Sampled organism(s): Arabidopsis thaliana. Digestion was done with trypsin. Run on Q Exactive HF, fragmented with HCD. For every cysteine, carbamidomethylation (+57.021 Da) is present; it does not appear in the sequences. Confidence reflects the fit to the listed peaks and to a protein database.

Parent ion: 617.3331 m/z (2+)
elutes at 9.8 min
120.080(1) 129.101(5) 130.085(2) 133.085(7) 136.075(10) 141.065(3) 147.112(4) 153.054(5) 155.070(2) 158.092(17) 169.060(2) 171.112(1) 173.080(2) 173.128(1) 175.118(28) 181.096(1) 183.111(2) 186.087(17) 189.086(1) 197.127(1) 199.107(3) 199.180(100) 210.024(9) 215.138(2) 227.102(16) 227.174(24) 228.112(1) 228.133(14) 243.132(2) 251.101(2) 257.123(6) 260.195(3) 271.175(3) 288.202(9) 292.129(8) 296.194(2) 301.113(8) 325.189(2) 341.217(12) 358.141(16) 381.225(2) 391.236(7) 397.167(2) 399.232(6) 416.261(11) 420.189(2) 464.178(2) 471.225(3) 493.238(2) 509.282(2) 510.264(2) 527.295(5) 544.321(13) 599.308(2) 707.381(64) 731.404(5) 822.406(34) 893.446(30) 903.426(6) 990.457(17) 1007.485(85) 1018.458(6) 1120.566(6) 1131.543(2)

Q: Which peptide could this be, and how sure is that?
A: LINADYQQLR
Chance of being right: 99%
Alternative assignments: n/a

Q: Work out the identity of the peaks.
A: 136.075 [Imm-Y] | 158.092 [y(1)-NH3] | 175.118 [y(1)] | 186.087 [internal-NA] | 199.180 [a(2)] | 227.174 [b(2)] | 228.133 [internal-IN] | 257.123 [internal-QQ] | 271.175 [y(2)-NH3] | 288.202 [y(2)] | 292.129 [internal-YQ] | 301.113 [internal-NAD] | 341.217 [b(3)] | 399.232 [y(3)-NH3] | 416.261 [y(3)] | 420.189 [internal-YQQ] | 464.178 [internal-NADY] | 527.295 [y(4)-NH3] | 544.321 [y(4)] | 707.381 [y(5)] | 822.406 [y(6)] | 893.446 [y(7)] | 990.457 [y(8)-NH3] | 1007.485 [y(8)] | 1120.566 [y(9)]

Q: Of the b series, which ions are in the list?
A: b2 and b3.

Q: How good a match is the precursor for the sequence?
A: Calculation gives m/z 617.3329, hence an error of +0.3 ppm.

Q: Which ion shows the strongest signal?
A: For m/z 199.180, the assignment is a(2): the first 2 residues (LI), charge 1+, minus CO.

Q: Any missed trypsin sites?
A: Count: 0.